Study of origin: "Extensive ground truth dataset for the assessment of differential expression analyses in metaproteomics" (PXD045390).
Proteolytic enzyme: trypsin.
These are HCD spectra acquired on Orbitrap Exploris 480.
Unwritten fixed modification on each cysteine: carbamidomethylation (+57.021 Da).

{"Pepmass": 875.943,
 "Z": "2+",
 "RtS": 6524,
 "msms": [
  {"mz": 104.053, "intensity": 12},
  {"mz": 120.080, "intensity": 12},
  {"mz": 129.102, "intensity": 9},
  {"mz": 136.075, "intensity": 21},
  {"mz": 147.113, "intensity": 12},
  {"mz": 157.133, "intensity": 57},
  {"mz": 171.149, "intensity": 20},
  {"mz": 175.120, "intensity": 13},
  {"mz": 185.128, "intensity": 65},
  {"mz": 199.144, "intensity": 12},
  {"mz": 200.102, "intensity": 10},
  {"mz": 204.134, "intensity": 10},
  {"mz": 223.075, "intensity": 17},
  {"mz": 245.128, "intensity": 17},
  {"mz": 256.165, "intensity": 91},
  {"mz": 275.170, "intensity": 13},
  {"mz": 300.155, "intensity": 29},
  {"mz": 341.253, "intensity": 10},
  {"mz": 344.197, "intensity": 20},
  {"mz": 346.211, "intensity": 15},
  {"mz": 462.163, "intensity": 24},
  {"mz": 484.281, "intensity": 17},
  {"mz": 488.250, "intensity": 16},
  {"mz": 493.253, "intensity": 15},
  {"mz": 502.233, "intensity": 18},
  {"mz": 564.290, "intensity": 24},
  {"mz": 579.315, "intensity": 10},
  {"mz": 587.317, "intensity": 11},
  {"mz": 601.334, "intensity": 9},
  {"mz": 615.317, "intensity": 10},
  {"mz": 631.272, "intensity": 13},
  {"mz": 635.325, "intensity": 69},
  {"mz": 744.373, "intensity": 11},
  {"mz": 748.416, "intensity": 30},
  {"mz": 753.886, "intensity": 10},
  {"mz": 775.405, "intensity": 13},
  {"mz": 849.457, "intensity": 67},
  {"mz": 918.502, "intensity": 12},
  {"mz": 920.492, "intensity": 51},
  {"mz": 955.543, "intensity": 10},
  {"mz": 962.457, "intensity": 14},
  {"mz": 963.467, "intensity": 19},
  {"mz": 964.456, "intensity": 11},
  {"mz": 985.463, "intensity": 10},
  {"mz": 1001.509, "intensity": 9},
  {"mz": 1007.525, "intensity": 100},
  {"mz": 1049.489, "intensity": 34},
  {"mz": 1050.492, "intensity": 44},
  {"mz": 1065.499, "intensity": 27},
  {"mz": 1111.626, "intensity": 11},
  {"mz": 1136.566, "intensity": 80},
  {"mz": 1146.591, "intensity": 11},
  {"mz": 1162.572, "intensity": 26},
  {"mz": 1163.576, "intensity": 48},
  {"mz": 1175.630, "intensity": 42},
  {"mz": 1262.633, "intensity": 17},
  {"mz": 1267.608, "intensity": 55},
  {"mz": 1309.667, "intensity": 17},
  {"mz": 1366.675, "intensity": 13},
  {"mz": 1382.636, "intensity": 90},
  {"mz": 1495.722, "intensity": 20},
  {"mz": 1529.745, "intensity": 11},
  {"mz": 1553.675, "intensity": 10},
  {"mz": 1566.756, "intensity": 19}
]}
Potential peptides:
- AIALDMESATIAANGFR (confidence 0.99)
Mods: none
Formula: C75H123N21O25S
Calculated mass: 1749.8720 Da
Intensity explained: 57%
Bonds covered: 13 of 16
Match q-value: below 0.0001
Neutral mass: 1749.871 Da
Residues the ladder does not order: A1-I2, N14-F16
Labelled peaks:
y1 175.120
y4 493.253
y5 564.290
y6 635.325
y7 748.416
y8 849.457
y9 920.492
y10 1007.525
y11 1136.566
y12 1267.608
y13 1382.636
y14 1495.722
y15 1566.756
b2 185.128
b3 256.165
b5 484.281
b6 615.317
b10-H2O 985.463
a2 157.133
int ALD 300.155
imm. M 104.053
imm. F 120.080